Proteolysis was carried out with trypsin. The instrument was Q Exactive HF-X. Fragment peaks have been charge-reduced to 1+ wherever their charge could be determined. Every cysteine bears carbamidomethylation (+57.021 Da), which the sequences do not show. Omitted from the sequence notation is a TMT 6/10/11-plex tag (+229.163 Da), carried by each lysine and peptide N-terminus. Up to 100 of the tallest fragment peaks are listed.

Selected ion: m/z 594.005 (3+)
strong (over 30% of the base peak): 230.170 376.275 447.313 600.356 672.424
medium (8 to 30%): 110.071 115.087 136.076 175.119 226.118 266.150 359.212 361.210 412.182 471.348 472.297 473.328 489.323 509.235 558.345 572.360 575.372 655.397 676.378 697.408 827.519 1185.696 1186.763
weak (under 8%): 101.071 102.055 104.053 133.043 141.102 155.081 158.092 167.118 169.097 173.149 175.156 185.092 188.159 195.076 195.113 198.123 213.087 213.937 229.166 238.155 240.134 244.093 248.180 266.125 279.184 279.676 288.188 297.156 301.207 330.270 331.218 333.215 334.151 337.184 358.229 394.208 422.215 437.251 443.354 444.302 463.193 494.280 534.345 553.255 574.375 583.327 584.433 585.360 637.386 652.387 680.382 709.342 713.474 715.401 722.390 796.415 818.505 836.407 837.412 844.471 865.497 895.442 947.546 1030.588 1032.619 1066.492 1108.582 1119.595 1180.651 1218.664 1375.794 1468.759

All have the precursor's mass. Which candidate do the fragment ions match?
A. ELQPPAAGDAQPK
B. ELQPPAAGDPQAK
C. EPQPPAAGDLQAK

B
Matched b and y ion counts: 11 for A, 13 for B and 5 for C.

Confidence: secure, 99%
Marked peaks:
600.36: b3
672.42: y4
230.17: cleaved tag
447.31: y2
376.28: y1
472.30: b2
509.24: PPAAGD internal
575.37: y3
226.12: QP internal
572.36: a3
359.21: b1
697.41: b4
266.15: PPA internal
655.40: y4-NH3
558.35: y3-NH3
412.18: DPQA internal
337.18: PPAA internal
198.12: QP-CO internal
444.30: a2
101.07: imm Q
1108.58: b9
169.10: PA internal
865.50: b6
102.06: imm E
331.22: a1
297.16: PQA internal
1180.65: y10
195.11: PP internal
844.47: y6
185.09: DP-CO internal
680.38: b4-NH3
213.09: DP internal
288.19: y3^2
279.68: y3-NH3^2
141.10: PA-CO internal
240.13: PAA internal
167.12: PP-CO internal
583.33: b3-NH3
394.21: QPPA internal
244.09: AGD internal